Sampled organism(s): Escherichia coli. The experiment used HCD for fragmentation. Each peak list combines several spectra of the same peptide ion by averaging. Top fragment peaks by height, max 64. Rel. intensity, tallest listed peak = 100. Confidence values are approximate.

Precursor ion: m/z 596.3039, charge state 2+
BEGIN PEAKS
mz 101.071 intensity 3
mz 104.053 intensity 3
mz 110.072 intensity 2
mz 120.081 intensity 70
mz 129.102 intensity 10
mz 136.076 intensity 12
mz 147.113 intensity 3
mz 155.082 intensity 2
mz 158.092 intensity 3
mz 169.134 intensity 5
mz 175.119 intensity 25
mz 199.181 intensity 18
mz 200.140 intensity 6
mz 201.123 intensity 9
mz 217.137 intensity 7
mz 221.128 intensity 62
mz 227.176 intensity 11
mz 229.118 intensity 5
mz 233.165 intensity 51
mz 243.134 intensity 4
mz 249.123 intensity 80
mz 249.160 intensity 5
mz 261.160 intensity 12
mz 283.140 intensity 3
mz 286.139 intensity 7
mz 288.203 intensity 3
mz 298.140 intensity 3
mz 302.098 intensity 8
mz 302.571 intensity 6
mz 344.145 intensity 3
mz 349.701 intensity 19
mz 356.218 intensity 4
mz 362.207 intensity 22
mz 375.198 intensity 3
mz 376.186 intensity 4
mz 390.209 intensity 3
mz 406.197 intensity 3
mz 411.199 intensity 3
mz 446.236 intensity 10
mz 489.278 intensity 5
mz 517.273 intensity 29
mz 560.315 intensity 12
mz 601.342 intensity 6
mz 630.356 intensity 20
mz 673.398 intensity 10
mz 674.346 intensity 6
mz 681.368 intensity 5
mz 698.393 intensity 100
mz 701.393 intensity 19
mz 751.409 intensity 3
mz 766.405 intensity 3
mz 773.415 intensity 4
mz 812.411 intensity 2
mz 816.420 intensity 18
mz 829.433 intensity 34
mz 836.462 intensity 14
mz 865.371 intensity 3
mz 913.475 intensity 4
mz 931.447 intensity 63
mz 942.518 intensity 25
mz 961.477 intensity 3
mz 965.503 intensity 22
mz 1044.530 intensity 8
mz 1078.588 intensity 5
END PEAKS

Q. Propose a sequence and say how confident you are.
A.
- FLDDAIAAAER (confidence 0.99)

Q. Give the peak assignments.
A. immonium F at 120.081, y9 at 931.447, a2 at 233.165, y5 at 517.273, y1 at 175.119, y6 at 630.356, y7 at 701.393, y8 at 816.420, b2 at 261.160, y4 at 446.236, y10 at 1044.530, int(DDA) at 302.098, b3 at 376.186, y3 at 375.198, int(LDD) at 344.145, y1-NH3 at 158.092

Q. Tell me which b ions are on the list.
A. b2 and b3.

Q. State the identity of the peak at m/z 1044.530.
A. m/z 1044.530: y10, the last 10 residues (LDDAIAAAER), charge 1+.

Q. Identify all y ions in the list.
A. y1, y3, y4, y5, y6, y7, y8, y9 and y10.